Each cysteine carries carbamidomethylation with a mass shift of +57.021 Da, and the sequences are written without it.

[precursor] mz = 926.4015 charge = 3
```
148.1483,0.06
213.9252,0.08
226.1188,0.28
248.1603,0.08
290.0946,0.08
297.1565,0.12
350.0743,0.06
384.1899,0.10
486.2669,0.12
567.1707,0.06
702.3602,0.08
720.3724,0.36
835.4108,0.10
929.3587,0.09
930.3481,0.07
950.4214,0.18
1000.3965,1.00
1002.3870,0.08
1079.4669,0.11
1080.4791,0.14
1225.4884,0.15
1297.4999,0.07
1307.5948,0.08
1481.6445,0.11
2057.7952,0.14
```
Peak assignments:
| m/z | ion |
|---|---|
| 248.16 | y2 |
| 486.27 | y4 |
| 720.37 | y6 |
| 835.41 | y7 |
| 950.42 | y8 |
| 1079.47 | y9 |
| 1307.59 | y11 |
| 1481.64 | y13 |
| 929.36 | b9 |
| 1000.40 | b10 |
| 1225.49 | b12 |
| 2057.80 | b20 |
| 702.36 | y6-H2O |
| 226.12 | internal PQ |
| 297.16 | internal APQ |
| 384.19 | internal SAPQ |
| 1080.48 | y9 M+1 |
Peptide candidates:
#1 [-17.0265]-QDASERGDSAPQASSDLEDDPHTHTK 90%
Molecular formula: C111H169N35O49
Explained intensity: 85%
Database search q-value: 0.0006
Organism: Rattus norvegicus

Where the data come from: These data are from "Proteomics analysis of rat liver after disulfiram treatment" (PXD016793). The sample was obtained from Rattus norvegicus. Recorded for this sample: strain: Sprague-Dawley; material: liver; treatment: none (standard diet alone); dose: 0 mg/kg body weight; medium: standard diet; time: 12 weeks. Enzymatic digestion was performed using trypsin. MS instrument: Q Exactive | fragmentation: HCD.